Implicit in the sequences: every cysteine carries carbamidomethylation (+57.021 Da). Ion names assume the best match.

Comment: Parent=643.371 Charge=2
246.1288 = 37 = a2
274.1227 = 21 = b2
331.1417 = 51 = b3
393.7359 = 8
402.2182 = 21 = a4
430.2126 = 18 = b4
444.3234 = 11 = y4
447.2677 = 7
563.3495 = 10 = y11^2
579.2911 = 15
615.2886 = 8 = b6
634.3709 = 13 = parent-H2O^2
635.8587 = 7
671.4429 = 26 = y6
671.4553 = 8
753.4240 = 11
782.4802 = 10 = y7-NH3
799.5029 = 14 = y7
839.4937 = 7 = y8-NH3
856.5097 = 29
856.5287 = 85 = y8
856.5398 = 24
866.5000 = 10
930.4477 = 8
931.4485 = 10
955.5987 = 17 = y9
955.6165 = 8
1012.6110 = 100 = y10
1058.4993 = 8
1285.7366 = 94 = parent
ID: CLGVGQLNALLK (secure, 99%)
Formula: C56H100N16O16S
Theoretical neutral mass: 1284.7224 Da
Backbone bonds with an ion: 7 of 11
Precursor neutral mass: 1284.727 Da
Order taken from the database: L7-N8, A9-K12

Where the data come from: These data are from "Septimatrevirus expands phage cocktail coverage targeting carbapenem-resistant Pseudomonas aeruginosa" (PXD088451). The peptides come from proteins digested with trypsin. Instrument | timsTOF HT.